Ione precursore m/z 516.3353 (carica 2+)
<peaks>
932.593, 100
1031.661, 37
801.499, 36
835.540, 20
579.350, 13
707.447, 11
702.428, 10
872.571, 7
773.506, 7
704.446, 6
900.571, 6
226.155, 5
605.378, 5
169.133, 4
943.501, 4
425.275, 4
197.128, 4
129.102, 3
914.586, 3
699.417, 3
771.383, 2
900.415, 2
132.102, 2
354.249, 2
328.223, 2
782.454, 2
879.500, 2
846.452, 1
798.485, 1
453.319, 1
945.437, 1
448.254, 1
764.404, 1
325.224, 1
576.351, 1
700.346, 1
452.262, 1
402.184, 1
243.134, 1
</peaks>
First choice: VPKKPGPPVL (very strong, 99%)
PTMs: none; Chemical formula: C50H86N12O11; Precursor mass error: +2.1 ppm; Matched intensity: 87%; Backbone bonds with an ion: 8 of 9; From protein: Nuclear pore complex protein Nup155 (NUP155, O75694); Position in protein: 995-1004; Measured neutral mass: 1030.656 Da
Assignments:
132.102 → y1+
328.223 → y3+
425.275 → y4+
579.350 → y6+
707.447 → y7+
835.540 → y8+
932.593 → y9+
197.128 → b2+
325.224 → b3+
453.319 → b4+
704.446 → b7+
801.499 → b8+
900.571 → b9+
169.133 → a2+
773.506 → a8+
872.571 → a9+
1031.661 → prec+
226.155 → int(PK)
354.249 → int(PKK)
448.254 → int(PGPPV)
605.378 → int(PKKPGP)

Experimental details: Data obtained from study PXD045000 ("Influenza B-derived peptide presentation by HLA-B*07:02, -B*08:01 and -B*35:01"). This one is from Homo sapiens. These are peptides measured without any protease digest. These spectra were measured on Q Exactive.